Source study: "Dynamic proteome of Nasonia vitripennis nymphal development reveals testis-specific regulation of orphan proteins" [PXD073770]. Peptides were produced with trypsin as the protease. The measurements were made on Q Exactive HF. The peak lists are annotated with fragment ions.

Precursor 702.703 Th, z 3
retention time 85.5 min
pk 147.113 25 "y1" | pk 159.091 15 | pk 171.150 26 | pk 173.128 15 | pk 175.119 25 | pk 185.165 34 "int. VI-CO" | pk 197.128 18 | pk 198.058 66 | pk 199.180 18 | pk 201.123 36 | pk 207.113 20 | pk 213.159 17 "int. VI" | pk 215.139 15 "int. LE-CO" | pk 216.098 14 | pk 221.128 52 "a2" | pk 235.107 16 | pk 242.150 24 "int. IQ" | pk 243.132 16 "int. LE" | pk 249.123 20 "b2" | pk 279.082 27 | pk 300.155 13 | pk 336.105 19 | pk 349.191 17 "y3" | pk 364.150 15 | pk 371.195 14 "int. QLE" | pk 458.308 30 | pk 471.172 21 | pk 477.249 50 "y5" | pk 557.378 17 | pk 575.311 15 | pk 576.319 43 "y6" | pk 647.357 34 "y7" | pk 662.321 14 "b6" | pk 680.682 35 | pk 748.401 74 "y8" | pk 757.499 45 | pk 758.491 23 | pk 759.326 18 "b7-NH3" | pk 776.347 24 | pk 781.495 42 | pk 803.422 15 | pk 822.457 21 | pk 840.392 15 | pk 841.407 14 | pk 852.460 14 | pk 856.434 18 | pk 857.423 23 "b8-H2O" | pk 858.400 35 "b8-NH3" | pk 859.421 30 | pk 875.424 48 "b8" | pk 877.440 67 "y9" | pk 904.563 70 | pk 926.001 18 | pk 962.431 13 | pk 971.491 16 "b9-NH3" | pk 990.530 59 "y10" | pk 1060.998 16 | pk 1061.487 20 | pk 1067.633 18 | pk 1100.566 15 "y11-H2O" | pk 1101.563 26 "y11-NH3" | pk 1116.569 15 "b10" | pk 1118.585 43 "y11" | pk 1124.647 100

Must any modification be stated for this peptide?
The answer is no.

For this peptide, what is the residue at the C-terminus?
Lysine (K)

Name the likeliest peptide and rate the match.
TFENGLNVIQLETAVGAAMK (0.99)

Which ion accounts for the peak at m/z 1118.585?
m/z 1118.585 is labelled y11, which refers to the last 11 residues (QLETAVGAAMK), charge 1+.